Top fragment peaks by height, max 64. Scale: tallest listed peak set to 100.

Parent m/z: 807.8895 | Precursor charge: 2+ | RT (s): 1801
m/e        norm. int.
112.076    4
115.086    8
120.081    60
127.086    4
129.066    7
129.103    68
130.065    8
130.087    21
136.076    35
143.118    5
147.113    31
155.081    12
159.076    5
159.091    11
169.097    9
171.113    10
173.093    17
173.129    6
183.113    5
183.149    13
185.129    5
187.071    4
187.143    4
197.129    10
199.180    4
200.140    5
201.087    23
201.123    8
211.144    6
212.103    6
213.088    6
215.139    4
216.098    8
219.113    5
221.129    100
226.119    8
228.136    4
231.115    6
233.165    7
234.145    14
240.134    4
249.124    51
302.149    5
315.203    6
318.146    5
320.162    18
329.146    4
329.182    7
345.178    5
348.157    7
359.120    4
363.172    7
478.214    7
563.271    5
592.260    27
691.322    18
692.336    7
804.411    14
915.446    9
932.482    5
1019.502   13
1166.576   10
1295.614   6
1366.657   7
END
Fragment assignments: y1 +K (147.113) | y2 +S (234.145) | y4 +DE (478.214) | y5 +N (592.260) | y6 +V (691.322) | y7 +L (804.411) | y8 +Q (932.482) | y9 +S (1019.502) | y10 +F (1166.576) | y11 +E (1295.614) | y12 +A (1366.657) | b2 +TF (249.124) | b3 +A (320.162) | y1-H2O (129.103) | y1-NH3 (130.087) | y3-H2O (345.178) | y8-NH3 (915.446) | b2-H2O (231.115) | b3-H2O (302.149) | a2 (221.129) | int AE-CO (173.093) | int AE (201.087) | int SQ (216.098) | int FA (219.113) | int VND (329.146) | int SQL (329.182) | int FAE (348.157) | int NDE (359.120) | immonium F (120.081)
Rank 1: TFAEFSQLVNDESK
Confidence: 99%
Modifications: none
Elemental formula: C71H107N17O26
Monoisotopic mass: 1613.7573 Da
Share of listed intensity explained: 69%
Bond coverage: 11 of 13
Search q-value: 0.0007
Protein match: Glutamate synthase [NADPH] large chain (gltB, A0A0K2GHL8)
Location: 834-847
Species: Nitrospira moscoviensis
Residues the ladder does not order: T1-F2, D11-E12

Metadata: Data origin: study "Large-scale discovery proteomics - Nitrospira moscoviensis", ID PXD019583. The sample is from Nitrospira moscoviensis. Conditions of this sample: strain: M-1; genome: NZ_CP011801.1; material: cells; medium: NOB mineral salts medium with nitrite; setting: membrane bioreactor, steady state; extract: membrane protein fraction (DDM solubilised). The protease here was trypsin. Acquired on Q Exactive.